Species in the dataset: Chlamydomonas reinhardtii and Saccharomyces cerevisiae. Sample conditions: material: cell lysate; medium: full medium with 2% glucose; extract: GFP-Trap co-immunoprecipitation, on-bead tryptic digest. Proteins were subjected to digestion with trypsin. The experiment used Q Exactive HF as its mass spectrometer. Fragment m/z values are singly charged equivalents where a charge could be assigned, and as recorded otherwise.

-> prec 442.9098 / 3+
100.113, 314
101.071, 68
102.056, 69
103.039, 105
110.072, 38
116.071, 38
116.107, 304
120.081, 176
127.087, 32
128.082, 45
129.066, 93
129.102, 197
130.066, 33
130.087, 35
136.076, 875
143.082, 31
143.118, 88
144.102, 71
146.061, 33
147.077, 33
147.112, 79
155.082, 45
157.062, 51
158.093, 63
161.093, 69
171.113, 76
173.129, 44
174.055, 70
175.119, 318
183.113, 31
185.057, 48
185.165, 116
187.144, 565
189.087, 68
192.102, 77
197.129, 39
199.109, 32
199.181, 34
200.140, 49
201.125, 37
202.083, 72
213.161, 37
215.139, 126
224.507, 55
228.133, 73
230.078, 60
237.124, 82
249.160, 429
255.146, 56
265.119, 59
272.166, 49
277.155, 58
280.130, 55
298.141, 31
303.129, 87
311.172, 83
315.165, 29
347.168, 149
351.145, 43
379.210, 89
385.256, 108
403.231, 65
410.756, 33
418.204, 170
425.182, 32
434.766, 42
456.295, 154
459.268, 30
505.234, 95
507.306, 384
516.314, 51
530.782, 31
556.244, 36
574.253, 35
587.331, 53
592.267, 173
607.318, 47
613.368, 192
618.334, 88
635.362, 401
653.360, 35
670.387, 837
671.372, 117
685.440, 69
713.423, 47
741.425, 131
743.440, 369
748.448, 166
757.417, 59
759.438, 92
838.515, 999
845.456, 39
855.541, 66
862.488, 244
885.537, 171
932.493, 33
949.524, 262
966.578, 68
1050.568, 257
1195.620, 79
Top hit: LYTSNLQGFRK, 0.99
Modifications: none; Elemental formula: C60H95N17O17; Theoretical neutral mass: 1325.7092 Da; Mass error: -1.2 ppm; Matched intensity: 32%; Cleavages seen: 8 of 10; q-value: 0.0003; Protein match: Mitochondrial phosphate carrier protein 2 (PIC2, P40035); Protein positions: 52-62; Species: Saccharomyces cerevisiae
Peak annotations: {"101.071": "Q immonium", "120.081": "F immonium", "129.102": "y1-18", "130.087": "y1-17", "136.076": "Y immonium", "147.112": "y1", "249.160": "a2", "277.155": "b2", "303.129": "internal TSN", "315.165": "internal SNL", "507.306": "y4", "607.318": "y10(2+)", "618.334": "y5-17", "635.362": "y5", "748.448": "y6", "845.456": "y7-17", "862.488": "y7", "932.493": "y8-17", "949.524": "y8", "1050.568": "y9", "1195.620": "y10-18"}